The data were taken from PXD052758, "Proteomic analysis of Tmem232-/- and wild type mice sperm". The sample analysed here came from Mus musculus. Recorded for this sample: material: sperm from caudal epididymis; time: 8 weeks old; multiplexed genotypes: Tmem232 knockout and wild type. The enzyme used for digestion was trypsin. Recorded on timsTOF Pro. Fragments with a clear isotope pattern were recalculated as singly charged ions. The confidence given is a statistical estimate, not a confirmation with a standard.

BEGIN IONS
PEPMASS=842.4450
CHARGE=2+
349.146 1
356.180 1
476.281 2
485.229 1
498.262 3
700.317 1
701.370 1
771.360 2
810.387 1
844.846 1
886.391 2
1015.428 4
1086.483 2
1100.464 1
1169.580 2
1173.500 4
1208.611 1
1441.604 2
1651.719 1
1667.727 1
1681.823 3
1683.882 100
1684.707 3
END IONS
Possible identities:
- TARPFGAPPPTDSTLR [0.60]
- none of these [0.40]
Measured neutral mass: 1682.875 Da
Annotated peaks:
mz,ion
476.281,y4
701.370,b7
1208.611,b12
1683.882,parent